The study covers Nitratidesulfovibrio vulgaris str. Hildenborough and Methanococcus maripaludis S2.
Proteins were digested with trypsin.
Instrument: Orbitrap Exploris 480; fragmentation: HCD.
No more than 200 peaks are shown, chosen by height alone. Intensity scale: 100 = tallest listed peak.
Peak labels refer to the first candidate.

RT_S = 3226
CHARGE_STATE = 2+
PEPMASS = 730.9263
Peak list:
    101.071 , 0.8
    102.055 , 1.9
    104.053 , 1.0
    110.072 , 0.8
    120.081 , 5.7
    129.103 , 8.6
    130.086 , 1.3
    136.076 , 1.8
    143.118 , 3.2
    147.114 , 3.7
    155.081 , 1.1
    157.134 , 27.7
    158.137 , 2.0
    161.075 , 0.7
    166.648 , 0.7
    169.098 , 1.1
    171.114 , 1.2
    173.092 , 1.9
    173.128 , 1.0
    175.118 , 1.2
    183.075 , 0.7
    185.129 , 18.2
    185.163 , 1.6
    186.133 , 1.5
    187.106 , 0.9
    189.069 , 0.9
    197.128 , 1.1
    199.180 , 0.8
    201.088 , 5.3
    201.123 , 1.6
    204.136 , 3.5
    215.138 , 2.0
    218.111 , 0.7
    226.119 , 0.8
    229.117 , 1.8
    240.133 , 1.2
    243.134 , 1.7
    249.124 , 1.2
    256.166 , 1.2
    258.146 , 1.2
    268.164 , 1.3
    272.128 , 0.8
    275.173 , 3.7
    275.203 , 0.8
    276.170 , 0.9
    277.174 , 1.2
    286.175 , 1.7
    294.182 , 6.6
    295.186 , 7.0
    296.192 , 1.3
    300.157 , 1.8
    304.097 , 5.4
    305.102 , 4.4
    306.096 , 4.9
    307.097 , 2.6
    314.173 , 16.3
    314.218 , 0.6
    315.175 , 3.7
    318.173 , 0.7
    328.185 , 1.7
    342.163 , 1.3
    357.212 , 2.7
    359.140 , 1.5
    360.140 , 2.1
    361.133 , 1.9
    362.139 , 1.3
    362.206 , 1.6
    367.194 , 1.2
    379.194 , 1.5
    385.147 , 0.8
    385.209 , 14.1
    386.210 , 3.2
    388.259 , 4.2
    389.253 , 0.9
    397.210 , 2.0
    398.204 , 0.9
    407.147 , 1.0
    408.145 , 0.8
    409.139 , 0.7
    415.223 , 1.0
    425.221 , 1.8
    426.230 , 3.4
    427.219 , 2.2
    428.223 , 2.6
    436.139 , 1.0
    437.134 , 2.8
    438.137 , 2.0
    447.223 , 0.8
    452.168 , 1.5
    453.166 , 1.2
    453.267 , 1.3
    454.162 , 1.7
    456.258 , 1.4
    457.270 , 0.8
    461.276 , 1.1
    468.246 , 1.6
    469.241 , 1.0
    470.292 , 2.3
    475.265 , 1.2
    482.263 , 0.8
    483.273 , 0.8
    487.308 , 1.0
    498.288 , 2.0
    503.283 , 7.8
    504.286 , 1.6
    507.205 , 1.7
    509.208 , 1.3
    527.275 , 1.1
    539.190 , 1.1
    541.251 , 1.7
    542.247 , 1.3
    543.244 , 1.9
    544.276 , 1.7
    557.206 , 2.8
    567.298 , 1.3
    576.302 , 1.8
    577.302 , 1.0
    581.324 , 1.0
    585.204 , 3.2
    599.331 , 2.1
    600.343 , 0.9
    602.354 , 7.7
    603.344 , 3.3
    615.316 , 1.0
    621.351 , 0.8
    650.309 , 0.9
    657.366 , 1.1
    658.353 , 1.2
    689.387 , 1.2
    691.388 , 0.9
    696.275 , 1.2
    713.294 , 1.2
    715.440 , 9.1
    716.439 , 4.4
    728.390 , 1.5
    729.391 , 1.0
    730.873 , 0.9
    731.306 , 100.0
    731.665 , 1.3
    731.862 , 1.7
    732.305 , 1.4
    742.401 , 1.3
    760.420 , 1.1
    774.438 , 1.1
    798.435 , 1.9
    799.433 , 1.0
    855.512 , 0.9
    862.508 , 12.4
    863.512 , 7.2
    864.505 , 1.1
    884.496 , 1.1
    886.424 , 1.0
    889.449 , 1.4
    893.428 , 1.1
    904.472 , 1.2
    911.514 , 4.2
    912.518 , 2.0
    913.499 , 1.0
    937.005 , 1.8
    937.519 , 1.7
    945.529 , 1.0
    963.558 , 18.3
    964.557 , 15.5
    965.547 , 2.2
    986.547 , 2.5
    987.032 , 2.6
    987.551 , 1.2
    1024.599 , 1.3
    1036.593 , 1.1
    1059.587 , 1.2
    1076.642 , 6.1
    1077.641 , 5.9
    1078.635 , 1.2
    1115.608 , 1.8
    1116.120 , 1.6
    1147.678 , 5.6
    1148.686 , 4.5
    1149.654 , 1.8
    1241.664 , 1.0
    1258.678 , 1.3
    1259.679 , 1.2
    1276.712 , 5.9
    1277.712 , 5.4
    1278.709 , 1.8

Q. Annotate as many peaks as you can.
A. {"147.114": "y1 +K", "204.136": "y2 +G", "275.173": "y3 +A", "388.259": "y4 +L", "503.283": "y5 +D", "602.354": "y6 +V", "715.440": "y7 +L", "862.508": "y8 +F", "963.558": "y9 +T", "1076.642": "y10 +L", "1147.678": "y11 +A", "1276.712": "y12 +E", "185.129": "b2 +AI", "314.173": "b3 +E", "385.209": "b4 +A", "498.288": "b5 +L", "129.103": "y1-18", "130.086": "y1-17", "187.106": "y2-17", "258.146": "y3-17", "157.134": "a2", "286.175": "a3", "357.212": "a4", "173.092": "internal EA-28", "197.128": "internal LT-18", "201.088": "internal EA", "201.123": "internal DL-28", "215.138": "internal LT", "229.117": "internal DL", "243.134": "internal IE", "249.124": "internal TF", "300.157": "internal DLA", "415.223": "internal EALT", "461.276": "internal TFLV", "102.055": "E immonium", "120.081": "F immonium", "158.137": "a2 M+1", "186.133": "b2 M+1", "315.175": "b3 M+1", "386.210": "b4 M+1", "504.286": "y5 M+1", "716.439": "y7 M+1", "863.512": "y8 M+1", "964.557": "y9 M+1", "1077.641": "y10 M+1", "1078.635": "y10 M+2", "1148.686": "y11 M+1", "1277.712": "y12 M+1", "1278.709": "y12 M+2"}

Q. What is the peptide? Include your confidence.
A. AIEALTFLVDLAGK 99%

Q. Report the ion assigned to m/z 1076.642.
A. m/z 1076.642 is assigned as y10, that is, the last 10 residues (LTFLVDLAGK), charge 1+.

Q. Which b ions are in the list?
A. b2, b3, b4 and b5.